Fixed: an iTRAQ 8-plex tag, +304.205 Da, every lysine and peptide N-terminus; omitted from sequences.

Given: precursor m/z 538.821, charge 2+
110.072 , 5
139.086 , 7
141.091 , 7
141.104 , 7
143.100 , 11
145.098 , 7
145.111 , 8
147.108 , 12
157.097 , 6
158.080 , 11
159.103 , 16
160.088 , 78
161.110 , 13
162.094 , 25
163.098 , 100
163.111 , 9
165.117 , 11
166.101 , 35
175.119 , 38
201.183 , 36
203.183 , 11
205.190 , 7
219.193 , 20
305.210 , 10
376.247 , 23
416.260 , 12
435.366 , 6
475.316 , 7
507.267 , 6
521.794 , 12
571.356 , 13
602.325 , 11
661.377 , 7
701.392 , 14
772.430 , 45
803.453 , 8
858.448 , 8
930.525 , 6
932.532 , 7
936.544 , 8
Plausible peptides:
  AVGEAAVR	0.99
PTMs: only the fixed ones
Elemental formula: C39[13C]7H81N14[15N]O14
Calculated mass: 1075.6293 Da
Explained intensity: 19%
Cleavages seen: 5 of 7
From protein: NADH dehydrogenase [ubiquinone] 1 alpha subcomplex subunit 9, mitochondrial (A0A3Q1EFK6)
Fragment ions:
175.119: y1
305.210: whole tag
376.247: b1
416.260: y4
475.316: b2
602.325: y6
661.377: b4
701.392: y7
803.453: b6

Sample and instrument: The biological material was derived from Acanthochromis polyacanthus. Whole brain proteins from AllPrep flow-through, acetone precipitated, urea lysis, trypsin digestion, Sep-Pak desalting, iTRAQ 8-plex labelling of pooled samples, SCX fractionation into 15 fractions, nanoLC-MS/MS on Q Exactive HF, positive mode, top-10 HCD, three technical replicates. Sample details: material: whole brain; time: juvenile, 5 weeks old; extract: protein, tryptic peptides, SCX fractionated; mixed channels: control and elevated CO2 (short-term, long-term, inter-generational) for sensitive and tolerant parental phenotypes. Protein cleavage by trypsin. Tandem mass spectra were obtained on Q Exactive HF.